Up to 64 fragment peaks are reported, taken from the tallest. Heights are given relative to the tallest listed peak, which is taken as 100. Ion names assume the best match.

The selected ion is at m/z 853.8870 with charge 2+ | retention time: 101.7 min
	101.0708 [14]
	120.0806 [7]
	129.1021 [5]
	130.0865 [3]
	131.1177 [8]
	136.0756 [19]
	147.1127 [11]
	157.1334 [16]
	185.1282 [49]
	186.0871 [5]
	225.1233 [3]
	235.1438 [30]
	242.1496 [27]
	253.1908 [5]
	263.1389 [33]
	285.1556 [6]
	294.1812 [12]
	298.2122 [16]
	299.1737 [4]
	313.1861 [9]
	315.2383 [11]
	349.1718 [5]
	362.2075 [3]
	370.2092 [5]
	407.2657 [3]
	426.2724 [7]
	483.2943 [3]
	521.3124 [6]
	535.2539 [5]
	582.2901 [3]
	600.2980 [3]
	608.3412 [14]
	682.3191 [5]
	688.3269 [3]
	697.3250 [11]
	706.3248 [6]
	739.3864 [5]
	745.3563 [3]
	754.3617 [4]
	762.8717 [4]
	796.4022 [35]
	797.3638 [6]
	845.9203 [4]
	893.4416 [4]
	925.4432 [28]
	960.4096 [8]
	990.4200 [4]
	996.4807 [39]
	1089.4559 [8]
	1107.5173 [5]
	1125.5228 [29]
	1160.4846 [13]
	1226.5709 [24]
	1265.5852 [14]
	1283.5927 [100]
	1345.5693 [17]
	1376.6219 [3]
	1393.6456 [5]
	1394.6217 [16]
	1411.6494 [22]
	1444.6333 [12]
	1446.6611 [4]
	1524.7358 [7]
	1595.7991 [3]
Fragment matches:
147.1127  y1 +K
349.1718  y3 +SD
535.2539  y4 +W
682.3191  y5 +F
960.4096  y7 +YD
1089.4559  y8 +E
1160.4846  y9 +A
1345.5693  y11 +GQ
1444.6333  y12 +V
263.1389  b2 +YV
362.2075  b3 +V
129.1021  y1-H2O
130.0865  y1-NH3
235.1438  a2
285.1556  internal VGQ
101.0708  immonium Q
120.0806  immonium F
136.0756  immonium Y
Top hit: YVVGQAEYDFWSDK [very high]
Modified residues: none; Precursor error: -1.7 ppm; Intensity explained: 25%; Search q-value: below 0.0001; Neutral mass: 1705.759 Da

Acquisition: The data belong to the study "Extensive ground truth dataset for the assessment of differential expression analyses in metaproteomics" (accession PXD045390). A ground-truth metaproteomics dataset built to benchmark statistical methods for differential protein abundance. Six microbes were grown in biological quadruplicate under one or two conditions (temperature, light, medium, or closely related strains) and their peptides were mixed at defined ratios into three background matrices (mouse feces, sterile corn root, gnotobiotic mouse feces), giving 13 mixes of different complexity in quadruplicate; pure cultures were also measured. The digesting enzyme was trypsin. Fragment spectra were generated by HCD and measured on Orbitrap Exploris 480.